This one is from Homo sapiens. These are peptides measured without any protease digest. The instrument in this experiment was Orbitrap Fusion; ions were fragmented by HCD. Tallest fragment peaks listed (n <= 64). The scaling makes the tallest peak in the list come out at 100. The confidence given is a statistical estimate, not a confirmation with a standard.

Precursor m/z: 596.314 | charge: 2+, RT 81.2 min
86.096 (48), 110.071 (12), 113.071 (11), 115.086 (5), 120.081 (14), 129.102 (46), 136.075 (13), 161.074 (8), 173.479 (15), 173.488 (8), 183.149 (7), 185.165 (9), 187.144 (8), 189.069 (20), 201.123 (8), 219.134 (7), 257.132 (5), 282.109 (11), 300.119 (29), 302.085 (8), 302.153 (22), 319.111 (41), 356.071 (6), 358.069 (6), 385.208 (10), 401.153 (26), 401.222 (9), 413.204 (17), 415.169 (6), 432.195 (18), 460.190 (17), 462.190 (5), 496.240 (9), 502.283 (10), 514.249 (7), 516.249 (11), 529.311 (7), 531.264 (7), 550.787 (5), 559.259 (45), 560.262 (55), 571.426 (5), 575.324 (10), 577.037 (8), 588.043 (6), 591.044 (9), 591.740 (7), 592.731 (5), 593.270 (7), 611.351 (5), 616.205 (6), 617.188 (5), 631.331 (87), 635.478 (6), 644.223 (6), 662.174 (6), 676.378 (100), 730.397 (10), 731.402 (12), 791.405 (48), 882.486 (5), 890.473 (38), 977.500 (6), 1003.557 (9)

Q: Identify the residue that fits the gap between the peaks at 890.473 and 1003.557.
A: The gap amounts to 113.084; the matching residue is leucine or isoleucine (L/I) at residue mass 113.084.

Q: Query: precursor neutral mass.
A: (m/z − 1.00728) × 2 = 1190.613 Da.

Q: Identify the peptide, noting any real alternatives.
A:
#1 GMIVDPLRSGF | 99%

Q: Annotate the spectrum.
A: 676.378 (y6), 791.405 (y7), 890.473 (y8), 1003.557 (y9), 502.283 (y9++), 189.069 (b2), 302.153 (b3), 401.222 (b4), 516.249 (b5), 882.486 (b8), 161.074 (a2), 86.096 (Imm-L/I), 120.081 (Imm-F)

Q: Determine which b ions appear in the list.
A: b2, b3, b4, b5 and b8.

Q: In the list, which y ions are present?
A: y6, y7, y8 and y9.

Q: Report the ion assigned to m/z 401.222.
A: At m/z 401.222: b4, corresponding to the first 4 residues (GMIV), charge 1+.

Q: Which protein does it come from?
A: Proteasome inhibitor PI31 subunit (PSMF1, Q92530), residues 207 to 217.